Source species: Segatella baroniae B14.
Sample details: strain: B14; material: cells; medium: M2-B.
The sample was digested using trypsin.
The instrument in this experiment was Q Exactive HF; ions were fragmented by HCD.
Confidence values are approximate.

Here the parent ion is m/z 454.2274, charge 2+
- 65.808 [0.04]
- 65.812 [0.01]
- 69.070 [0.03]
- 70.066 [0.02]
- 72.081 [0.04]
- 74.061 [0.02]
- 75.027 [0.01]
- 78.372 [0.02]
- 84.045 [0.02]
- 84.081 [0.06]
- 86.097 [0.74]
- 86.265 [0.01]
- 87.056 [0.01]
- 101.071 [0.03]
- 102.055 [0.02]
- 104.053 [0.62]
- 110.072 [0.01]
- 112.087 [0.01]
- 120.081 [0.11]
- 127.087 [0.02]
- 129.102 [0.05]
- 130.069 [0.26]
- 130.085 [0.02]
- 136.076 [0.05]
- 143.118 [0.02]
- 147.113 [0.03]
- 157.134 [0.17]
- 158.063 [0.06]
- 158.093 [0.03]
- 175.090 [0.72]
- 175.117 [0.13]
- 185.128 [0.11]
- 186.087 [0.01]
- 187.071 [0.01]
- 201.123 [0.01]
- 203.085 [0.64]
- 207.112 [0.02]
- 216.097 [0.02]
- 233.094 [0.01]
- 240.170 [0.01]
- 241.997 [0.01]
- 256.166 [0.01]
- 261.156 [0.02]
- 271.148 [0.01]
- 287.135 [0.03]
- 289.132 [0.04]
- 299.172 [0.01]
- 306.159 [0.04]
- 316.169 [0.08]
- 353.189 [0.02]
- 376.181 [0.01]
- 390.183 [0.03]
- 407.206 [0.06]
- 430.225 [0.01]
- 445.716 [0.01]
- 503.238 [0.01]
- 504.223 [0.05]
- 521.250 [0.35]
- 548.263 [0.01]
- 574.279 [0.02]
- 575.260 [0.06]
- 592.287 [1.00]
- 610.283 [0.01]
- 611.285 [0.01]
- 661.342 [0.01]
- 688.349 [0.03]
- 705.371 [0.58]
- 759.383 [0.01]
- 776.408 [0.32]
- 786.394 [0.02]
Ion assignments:
175.117	y1
306.159	y2
407.206	y3
521.250	y4
592.287	y5
705.371	y6
353.189	y6^2+
776.408	y7
203.085	b2
316.169	b3
158.093	y1-NH3
289.132	y2-NH3
390.183	y3-NH3
503.238	y4-H2O
504.223	y4-NH3
574.279	y5-H2O
575.260	y5-NH3
688.349	y6-NH3
759.383	y7-NH3
175.090	a2
445.716	parent-NH3^2+
157.134	int(AI-CO)
185.128	int(AI)
186.087	int(AN)
216.097	int(NT)
233.094	int(TM)
256.166	int(AIA)
287.135	int(ANT)
299.172	int(IAN)
74.061	imm T
86.097	imm L/I
87.056	imm N
104.053	imm M
112.087	imm R-NH3
Plausible peptides:
1) MAIANTMR [very high]
Mods: none
Chemical formula: C36H66N12O11S2
Mass error: -1.4 ppm
Explained intensity: 84%
Bond coverage: 7 of 7
Protein match: Small ribosomal subunit protein uS3 (rpsC, D8E055)
Organism: Segatella baroniae
Observed mass: 906.440 Da
Stretches of unproven order: none